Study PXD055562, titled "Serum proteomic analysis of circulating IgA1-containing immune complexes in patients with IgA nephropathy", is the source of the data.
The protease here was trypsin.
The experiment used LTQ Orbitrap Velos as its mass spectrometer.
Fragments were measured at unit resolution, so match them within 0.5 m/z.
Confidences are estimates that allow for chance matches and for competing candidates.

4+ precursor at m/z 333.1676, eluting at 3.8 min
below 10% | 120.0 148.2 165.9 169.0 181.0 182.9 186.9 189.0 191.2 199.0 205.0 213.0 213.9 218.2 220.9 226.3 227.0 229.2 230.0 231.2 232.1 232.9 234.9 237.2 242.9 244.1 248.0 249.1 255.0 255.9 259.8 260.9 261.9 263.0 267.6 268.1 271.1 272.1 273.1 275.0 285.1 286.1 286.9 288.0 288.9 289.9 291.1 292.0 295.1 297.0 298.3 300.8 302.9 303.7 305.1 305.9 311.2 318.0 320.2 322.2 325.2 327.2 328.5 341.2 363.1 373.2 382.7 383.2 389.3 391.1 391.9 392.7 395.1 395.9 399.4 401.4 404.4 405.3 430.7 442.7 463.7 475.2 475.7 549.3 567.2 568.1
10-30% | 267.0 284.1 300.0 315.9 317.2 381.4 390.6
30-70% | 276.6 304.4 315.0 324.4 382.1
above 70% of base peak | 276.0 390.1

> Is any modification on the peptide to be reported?
No.

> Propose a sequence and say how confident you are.
DKHADPDFTRK, 90%

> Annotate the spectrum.
b5++ (284.1); y8+++ (317.2); b3 or b7-H2O++ (381.4); y6++ (382.1); b7++ (390.1); b5 (567.2); b5 iso1 (568.1)